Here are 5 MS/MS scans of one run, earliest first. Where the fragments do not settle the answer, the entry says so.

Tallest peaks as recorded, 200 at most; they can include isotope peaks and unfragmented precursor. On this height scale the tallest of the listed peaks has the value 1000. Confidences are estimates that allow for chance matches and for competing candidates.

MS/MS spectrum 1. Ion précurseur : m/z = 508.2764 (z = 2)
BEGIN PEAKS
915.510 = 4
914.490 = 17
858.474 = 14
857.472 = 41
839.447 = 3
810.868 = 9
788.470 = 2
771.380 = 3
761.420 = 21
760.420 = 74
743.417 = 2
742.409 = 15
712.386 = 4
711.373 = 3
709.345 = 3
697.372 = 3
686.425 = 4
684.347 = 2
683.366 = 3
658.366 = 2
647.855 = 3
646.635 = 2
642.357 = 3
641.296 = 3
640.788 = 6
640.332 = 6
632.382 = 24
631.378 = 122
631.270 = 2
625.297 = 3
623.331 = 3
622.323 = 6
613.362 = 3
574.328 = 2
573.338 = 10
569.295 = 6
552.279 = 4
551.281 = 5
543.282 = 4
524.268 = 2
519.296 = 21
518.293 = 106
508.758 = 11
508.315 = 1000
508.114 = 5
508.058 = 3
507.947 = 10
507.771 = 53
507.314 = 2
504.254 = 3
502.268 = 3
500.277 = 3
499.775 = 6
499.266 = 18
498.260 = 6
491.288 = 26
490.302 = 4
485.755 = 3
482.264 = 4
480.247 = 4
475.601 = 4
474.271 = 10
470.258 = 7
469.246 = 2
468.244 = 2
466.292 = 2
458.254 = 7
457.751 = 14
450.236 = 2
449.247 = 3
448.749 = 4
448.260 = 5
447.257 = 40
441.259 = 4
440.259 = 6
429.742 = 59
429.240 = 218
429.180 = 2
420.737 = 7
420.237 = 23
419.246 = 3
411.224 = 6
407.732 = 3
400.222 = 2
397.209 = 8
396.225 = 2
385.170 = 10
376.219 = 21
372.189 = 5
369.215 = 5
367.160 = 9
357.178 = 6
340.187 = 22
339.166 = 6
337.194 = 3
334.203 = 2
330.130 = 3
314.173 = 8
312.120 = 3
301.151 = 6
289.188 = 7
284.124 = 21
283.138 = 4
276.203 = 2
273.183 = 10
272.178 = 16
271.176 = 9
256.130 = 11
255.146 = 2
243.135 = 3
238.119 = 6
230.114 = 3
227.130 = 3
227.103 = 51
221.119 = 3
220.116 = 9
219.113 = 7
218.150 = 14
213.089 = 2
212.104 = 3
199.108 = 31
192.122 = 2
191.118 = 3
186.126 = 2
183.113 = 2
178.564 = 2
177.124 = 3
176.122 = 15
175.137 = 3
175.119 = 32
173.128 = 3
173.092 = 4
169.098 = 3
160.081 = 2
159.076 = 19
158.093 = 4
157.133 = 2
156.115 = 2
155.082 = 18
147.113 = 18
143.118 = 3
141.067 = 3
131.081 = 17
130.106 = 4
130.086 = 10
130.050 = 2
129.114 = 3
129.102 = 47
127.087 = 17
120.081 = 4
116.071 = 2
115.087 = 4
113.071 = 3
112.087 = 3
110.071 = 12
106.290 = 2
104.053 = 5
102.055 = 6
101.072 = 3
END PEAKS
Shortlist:
- TGPELAASAAK	very high
Explained intensity: 47% | Observed mass: 1014.538 Da
Fragment matches: E immonium 102.055 | GP-28 internal 127.087 | y1-18 129.102 | y1-17 130.086 | a2 131.081 | b2-18 141.067 | y1 147.113 | GP internal 155.082 | b2 159.076 | b2 13C 160.081 | PE-28 internal 199.108 | AAS-18 internal 212.104 | y2 218.150 | PE internal 227.103 | AAS internal 230.114 | b3-18 238.119 | EL internal 243.135 | b3 256.130 | y3-18 271.176 | GPE internal 284.124 | y3 289.188 | AASA internal 301.151 | ELA internal 314.173 | PEL internal 340.187 | a4 357.178 | b4-18 367.160 | y4 376.219 | b4 385.170 | GPEL internal 397.209 | PELA internal 411.224 | y9-18(2+) 420.237 | y9-18(2+) 13C 420.737 | y9(2+) 429.240 | y9(2+) 13C 429.742 | y5 447.257 | y5 13C 448.260 | y10-18(2+) 448.749 | y10-18(2+) 13C 449.247 | y10(2+) 457.751 | y10(2+) 13C 458.254 | a5 470.258 | b5-18 480.247 | PELAA internal 482.264 | b5 498.260 | precursor-18(2+) 499.266 | y6 518.293 | y6 13C 519.296 | b6-18 551.281 | b6 569.295 | y7-18 613.362 | b7-18 622.323 | b7-18 13C 623.331 | y7 631.378 | y7 13C 632.382 | b7 640.332 | b8-18 709.345 | y8-18 742.409 | y8-18 13C 743.417 | y8 760.420 | y8 13C 761.420 | y9 857.472 | y9 13C 858.474 | y10 914.490

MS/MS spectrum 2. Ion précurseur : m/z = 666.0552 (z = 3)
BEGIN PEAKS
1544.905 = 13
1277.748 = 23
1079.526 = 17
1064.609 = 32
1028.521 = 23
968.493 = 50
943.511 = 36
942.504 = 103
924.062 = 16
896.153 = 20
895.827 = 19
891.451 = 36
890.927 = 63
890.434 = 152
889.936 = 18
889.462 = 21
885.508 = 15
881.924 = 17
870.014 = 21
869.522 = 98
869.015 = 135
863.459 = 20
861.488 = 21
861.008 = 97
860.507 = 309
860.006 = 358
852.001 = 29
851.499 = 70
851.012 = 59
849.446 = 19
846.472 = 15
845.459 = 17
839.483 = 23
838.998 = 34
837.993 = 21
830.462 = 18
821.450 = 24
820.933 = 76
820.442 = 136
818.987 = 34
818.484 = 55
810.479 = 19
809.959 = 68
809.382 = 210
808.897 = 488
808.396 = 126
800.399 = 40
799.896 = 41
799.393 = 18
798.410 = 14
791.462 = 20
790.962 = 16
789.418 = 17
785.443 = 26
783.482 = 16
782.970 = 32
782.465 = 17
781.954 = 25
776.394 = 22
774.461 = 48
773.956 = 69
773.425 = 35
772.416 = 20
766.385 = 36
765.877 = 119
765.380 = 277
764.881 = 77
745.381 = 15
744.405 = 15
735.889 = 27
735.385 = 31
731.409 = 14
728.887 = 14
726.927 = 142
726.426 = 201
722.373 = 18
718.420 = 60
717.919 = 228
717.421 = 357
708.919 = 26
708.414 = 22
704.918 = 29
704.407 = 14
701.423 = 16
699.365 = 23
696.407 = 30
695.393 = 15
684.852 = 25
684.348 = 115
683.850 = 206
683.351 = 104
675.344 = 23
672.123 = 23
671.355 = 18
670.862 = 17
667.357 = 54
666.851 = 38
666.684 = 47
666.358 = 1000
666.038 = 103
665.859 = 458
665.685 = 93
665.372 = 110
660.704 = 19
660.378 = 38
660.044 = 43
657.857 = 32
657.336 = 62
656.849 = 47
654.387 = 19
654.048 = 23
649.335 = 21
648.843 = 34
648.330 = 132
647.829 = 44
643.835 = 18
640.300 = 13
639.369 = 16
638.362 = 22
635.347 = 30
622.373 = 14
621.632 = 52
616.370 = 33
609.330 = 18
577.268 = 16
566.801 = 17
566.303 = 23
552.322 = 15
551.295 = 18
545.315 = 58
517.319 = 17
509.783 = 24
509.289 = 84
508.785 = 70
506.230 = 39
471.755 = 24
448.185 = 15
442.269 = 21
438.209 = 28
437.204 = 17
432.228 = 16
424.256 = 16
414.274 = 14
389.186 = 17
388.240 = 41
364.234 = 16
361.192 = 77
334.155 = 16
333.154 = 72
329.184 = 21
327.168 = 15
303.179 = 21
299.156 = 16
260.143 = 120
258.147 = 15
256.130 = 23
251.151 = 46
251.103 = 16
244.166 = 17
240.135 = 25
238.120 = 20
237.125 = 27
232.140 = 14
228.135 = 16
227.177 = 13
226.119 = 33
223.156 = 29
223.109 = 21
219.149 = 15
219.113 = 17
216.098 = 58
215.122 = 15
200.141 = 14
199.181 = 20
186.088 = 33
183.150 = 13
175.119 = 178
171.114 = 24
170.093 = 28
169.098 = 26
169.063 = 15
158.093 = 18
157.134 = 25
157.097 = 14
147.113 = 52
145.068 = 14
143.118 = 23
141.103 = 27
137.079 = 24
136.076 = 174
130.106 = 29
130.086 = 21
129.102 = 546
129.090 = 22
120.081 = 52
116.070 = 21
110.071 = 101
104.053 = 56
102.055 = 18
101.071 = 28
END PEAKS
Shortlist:
- MKTALPTIGIRPTIDGRR	high
Explained intensity: 26% | Observed mass: 1995.144 Da
Fragment matches: M immonium 104.053 | y1-17 158.093 | y1 175.119 | b2 260.143 | b3 361.192 | y3 388.240 | KTAL internal 414.274 | b4 432.228 | a5 517.319 | b5 545.315 | y17(3+) 622.373 | precursor-18(3+) 660.044 | precursor-18(3+) 13C 660.378 | y13-18(2+) 717.421 | y13-18(2+) 13C 717.919 | y13-18(2+) 13C2 718.420 | y13(2+) 726.426 | y13(2+) 13C 726.927 | y14-18(2+) 773.956 | y14-18(2+) 13C 774.461 | y14(2+) 782.970 | y15-17(2+) 809.959 | y15(2+) 818.484 | y15(2+) 13C 818.987 | b8-17 839.483 | y16-18(2+) 860.006 | y16-18(2+) 13C 860.507 | y16-18(2+) 13C2 861.008 | y16(2+) 869.015 | y16(2+) 13C 869.522 | y17-18(2+) 924.062

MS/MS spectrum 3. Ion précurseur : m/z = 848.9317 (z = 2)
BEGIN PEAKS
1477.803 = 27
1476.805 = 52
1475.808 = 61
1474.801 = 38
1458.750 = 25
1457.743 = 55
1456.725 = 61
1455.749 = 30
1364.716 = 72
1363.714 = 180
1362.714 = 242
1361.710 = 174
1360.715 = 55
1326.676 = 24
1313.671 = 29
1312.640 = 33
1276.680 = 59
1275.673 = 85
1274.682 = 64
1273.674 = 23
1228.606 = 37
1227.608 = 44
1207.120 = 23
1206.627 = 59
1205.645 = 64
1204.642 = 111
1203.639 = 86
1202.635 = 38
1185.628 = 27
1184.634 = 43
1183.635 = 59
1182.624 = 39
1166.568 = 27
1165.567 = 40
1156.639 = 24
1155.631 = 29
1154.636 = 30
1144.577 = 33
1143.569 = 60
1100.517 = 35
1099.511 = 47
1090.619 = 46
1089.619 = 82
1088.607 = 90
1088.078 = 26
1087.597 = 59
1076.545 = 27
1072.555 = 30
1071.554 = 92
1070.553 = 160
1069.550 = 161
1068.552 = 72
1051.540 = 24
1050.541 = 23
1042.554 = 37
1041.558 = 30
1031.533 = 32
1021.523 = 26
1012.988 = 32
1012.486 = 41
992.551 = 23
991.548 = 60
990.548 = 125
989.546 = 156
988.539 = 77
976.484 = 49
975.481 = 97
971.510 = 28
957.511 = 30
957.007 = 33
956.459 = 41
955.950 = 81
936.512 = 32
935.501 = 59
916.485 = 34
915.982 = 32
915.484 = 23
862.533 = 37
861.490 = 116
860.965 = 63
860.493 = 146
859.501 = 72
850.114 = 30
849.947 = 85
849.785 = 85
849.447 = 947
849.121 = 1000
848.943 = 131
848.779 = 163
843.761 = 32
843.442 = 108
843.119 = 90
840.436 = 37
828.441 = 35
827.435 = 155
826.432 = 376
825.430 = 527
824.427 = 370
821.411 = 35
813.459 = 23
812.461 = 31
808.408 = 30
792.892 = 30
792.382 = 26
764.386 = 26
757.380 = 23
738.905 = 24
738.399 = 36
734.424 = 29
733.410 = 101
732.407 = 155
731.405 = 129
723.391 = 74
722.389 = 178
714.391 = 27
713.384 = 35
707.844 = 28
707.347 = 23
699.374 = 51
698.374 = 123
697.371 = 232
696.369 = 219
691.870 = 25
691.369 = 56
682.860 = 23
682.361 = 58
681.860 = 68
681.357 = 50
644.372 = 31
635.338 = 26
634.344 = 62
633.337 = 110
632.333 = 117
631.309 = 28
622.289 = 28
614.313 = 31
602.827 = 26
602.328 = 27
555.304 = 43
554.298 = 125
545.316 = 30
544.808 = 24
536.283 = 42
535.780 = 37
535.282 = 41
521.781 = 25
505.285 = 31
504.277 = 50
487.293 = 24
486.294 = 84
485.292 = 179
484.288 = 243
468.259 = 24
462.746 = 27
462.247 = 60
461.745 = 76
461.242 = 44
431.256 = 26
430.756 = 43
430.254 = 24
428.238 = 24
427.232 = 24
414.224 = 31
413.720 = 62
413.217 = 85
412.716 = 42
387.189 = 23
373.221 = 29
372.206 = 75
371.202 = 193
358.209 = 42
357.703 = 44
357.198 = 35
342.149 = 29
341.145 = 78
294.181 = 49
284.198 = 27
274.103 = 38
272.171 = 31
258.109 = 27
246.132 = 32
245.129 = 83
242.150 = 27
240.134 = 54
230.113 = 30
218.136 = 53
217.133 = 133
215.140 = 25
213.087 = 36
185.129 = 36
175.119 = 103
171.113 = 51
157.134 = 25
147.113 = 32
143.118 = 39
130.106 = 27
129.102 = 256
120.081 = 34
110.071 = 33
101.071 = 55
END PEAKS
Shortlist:
- IAGEVKDFDPAPYFK	high
Explained intensity: 10% | Observed mass: 1695.849 Da
Fragment matches: F immonium 120.081 | y1-18 129.102 | y1-18 13C 130.106 | y1 147.113 | a2 157.134 | b2 185.129 | b3 242.150 | y2 294.181 | b7(2+) 357.198 | y4 554.298 | y4 13C 555.304 | y10(2+) 614.313 | b7 713.384 | b7 13C 714.391 | y6 722.389 | y6 13C 723.391 | b9 975.481 | b9 13C 976.484 | y9 1099.511 | y9 13C 1100.517 | b11 1143.569 | b11 13C 1144.577 | y10 1227.608 | y10 13C 1228.606 | y11 1326.676
Looks chimeric with: RVDIPDQPFISADVEKVQTVER/3 at m/z 847.78, with y1 175.119 | b3 371.202 | b4 484.288 | y4 504.277 | y5 632.333 | b6 696.369 | y6 731.405 | b7 824.427 | y7 859.501 | y8 988.539 | b9 1068.552 | y10 1202.635 | y11 1273.674 | y12 1360.715

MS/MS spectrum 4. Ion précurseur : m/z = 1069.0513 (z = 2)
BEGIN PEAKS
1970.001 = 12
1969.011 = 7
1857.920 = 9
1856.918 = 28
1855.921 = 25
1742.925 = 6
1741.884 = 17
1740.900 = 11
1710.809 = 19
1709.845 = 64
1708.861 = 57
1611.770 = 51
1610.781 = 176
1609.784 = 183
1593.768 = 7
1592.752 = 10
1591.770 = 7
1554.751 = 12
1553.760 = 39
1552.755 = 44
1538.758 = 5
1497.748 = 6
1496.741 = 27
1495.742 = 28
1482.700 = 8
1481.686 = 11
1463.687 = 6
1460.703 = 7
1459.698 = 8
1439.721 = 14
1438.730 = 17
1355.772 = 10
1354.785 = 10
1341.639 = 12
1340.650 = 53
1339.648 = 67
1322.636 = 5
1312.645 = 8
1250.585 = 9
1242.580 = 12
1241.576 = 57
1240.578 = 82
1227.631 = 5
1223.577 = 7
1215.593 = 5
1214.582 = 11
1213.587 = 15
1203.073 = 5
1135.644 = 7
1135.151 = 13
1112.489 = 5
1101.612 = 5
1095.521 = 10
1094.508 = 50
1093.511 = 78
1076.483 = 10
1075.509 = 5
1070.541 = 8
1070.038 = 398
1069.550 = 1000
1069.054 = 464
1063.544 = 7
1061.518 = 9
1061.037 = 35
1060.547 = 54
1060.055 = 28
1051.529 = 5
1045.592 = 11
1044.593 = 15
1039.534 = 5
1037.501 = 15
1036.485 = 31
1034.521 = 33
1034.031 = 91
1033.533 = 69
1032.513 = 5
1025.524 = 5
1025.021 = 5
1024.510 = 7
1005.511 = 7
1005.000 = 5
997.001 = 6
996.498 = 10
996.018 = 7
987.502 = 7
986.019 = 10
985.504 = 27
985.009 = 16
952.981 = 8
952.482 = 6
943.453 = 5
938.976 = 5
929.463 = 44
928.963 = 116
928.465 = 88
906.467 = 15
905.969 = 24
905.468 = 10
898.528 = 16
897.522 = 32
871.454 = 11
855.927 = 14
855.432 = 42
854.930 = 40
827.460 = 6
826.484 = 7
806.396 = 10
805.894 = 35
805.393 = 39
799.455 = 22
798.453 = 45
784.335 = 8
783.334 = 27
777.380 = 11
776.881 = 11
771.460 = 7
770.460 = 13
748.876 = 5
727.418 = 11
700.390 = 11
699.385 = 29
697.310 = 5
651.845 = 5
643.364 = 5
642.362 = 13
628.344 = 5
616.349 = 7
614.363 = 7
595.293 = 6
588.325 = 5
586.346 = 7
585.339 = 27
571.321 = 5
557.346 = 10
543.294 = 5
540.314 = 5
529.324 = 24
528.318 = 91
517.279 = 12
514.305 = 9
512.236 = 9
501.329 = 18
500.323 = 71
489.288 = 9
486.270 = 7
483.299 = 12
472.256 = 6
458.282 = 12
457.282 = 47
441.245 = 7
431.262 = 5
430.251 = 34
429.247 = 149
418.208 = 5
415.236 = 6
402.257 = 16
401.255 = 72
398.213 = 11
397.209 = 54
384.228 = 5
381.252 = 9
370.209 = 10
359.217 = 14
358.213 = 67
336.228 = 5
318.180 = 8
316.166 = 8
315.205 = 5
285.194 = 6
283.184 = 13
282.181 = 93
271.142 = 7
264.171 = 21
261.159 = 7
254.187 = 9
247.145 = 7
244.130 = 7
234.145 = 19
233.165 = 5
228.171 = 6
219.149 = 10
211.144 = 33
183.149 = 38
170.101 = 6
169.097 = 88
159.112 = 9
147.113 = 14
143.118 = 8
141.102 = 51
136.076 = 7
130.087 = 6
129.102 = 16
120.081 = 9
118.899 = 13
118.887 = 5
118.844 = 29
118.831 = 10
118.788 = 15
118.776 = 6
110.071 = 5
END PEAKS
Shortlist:
- LFPNLYHFEEYGVPQKR	moderate
Observed mass: 2136.088 Da
Fragment matches: H immonium 110.071 | F immonium 120.081 | Y immonium 136.076 | a2 233.165 | b2 261.159 | b3 358.213 | b3 13C 359.217 | b4 472.256 | y4 528.318 | y4 13C 529.324 | a5 557.346 | b5 585.339 | b5 13C 586.346 | y12(2+) 776.881 | y12(2+) 13C 777.380 | b13(2+) 805.393 | b13(2+) 13C 805.894 | b13(2+) 13C2 806.396 | y15(2+) 938.976 | b8 1032.513 | precursor-18(2+) 1060.055 | precursor-17(2+) 1060.547 | precursor(2+) 1069.054 | precursor(2+) 13C 1069.550 | y12 1552.755 | y12 13C 1553.760 | y12 13C2 1554.751 | b13-18 1591.770 | b13-17 1592.752 | b13-17 13C 1593.768 | b13 1609.784 | b13 13C 1610.781

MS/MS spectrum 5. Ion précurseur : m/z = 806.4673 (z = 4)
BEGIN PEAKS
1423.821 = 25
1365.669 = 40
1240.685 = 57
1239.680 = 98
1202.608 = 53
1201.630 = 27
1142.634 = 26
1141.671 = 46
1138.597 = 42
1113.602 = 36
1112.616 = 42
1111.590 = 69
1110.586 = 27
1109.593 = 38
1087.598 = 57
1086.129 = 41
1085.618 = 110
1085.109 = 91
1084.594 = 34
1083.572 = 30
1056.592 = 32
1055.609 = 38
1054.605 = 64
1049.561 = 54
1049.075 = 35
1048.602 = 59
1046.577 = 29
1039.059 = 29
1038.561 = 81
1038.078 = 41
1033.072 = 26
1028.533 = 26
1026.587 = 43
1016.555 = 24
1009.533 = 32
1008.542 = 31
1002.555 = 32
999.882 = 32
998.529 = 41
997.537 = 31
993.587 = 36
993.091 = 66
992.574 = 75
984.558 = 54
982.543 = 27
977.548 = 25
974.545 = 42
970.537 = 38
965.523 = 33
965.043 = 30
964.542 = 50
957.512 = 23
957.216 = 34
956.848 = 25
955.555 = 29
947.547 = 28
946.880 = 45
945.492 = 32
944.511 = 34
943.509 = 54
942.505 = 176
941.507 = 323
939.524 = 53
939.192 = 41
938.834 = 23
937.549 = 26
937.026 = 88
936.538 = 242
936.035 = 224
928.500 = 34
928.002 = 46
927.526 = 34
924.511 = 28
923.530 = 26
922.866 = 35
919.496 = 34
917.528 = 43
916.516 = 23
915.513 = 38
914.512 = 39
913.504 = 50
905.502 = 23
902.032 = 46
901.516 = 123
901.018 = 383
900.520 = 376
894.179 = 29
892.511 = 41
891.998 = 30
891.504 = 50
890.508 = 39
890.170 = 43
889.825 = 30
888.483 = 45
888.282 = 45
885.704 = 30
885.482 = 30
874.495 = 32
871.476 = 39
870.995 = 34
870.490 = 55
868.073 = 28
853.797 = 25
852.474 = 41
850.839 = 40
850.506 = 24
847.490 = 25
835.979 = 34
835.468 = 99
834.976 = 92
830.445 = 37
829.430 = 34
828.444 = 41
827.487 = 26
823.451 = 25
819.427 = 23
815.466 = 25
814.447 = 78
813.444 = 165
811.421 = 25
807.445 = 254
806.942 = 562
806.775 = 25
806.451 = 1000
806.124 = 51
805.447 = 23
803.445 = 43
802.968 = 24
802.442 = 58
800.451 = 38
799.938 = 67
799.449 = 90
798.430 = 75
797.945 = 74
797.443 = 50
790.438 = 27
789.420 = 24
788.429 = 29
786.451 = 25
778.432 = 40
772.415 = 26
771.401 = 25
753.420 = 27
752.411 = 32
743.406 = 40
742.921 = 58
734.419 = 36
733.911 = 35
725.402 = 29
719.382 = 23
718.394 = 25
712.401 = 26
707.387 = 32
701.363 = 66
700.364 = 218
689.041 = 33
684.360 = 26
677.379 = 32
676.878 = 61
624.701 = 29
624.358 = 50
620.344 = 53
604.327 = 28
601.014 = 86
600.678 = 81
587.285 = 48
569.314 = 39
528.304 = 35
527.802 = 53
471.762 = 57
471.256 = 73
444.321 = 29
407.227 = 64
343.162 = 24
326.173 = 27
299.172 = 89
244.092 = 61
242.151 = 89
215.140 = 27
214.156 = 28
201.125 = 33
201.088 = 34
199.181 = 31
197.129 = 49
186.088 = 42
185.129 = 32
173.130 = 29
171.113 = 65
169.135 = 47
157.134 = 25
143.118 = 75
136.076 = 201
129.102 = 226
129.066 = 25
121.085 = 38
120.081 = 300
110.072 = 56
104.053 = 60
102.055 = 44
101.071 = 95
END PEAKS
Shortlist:
- TREEALLQLGQIAPVEQNALAEYLKKLAL	high
Explained intensity: 38% | Observed mass: 3221.840 Da
Fragment matches: Q immonium 101.071 | E immonium 102.055 | Y immonium 136.076 | y2-18 185.129 | QLG internal 299.172 | PVE internal 326.173 | b7(2+) 407.227 | y4 444.321 | b8(2+) 471.256 | b8(2+) 13C 471.762 | b9(2+) 527.802 | b9(2+) 13C 528.304 | b5 587.285 | y16(3+) 600.678 | y16(3+) 13C 601.014 | b11(2+) 620.344 | y17(3+) 624.358 | b12(2+) 676.878 | b12(2+) 13C 677.379 | b6 700.364 | b6 13C 701.363 | b13(2+) 712.401 | b14-17(2+) 752.411 | y14(2+) 802.442 | b7 813.444 | b7 13C 814.447 | y16-18(2+) 891.504 | y16(2+) 900.520 | y16(2+) 13C 901.018 | y16(2+) 13C2 901.516 | a8 913.504 | a8 13C 914.512 | a8 13C2 915.513 | a8 13C3 916.516 | y17-17(2+) 927.526 | y17(2+) 936.035 | y17(2+) 13C 936.538 | b8 941.507 | b8 13C 942.505 | b8 13C2 943.509 | b8 13C3 944.511 | y18(2+) 992.574 | b9 1054.605 | b9 13C 1055.609 | y19(2+) 1056.592 | y20(2+) 1085.109 | y20(2+) 13C 1085.618 | y20(2+) 13C2 1086.129 | b10 1111.590 | y21(2+) 1141.671 | b11 1239.680 | b11 13C 1240.685

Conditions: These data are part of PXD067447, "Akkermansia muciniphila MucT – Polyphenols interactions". Source species: Akkermansia muciniphila ATCC BAA-835. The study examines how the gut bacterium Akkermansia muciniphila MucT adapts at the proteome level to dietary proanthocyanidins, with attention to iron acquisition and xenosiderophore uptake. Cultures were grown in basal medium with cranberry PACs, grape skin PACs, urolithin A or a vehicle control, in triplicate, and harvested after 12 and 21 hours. Recorded for this sample: strain: MucT (ATCC BAA-835); material: cells; medium: basal medium; treatment: vehicle control; time: 12 h. Protein digestion was performed with trypsin. Peptides were fragmented with HCD and the spectra were recorded on Orbitrap Exploris 480.